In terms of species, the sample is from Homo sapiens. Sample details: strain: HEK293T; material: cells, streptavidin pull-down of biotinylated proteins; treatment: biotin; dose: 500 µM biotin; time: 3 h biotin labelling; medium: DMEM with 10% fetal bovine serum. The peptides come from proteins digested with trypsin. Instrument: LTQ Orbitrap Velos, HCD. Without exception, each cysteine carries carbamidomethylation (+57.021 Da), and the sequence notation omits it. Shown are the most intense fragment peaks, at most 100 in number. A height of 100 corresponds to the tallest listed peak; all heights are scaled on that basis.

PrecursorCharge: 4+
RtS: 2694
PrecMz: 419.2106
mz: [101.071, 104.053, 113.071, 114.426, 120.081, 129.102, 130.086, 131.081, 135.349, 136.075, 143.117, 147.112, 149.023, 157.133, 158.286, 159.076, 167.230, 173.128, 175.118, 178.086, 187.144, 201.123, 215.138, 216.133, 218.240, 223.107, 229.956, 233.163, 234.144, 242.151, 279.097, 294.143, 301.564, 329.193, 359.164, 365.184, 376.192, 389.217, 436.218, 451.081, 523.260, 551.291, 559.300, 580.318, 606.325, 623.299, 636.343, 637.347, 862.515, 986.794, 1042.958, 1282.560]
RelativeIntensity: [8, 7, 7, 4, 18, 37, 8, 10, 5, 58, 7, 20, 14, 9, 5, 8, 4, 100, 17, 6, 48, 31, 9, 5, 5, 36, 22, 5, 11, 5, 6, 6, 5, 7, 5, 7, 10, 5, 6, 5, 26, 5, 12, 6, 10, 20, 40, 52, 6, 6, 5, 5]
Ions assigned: 147.112 y1, 234.144 y2, 365.184 y3, 436.218 y4, 606.325 y6, 862.515 y8, 159.076 b2, 129.102 y1-H2O, 130.086 y1-NH3, 216.133 y2-H2O, 131.081 a2, 294.143 a3, 242.151 int AVA, 389.217 int PYK, 104.053 M immonium, 136.075 Y immonium
Top hit: ASYDDPYKKAVAMSK (99%)
Precursor mass error: +0.1 ppm
Share of listed intensity explained: 27%
Cleavages seen: 7 of 14
Source protein: RNA-binding protein 14 (RBM14, Q96PK6)
Position in protein: 586-600
Species: Homo sapiens
Neutral mass: 1672.813 Da
Order not fixed by the main ion series: A1-S2, Y3-Y7, A10-V11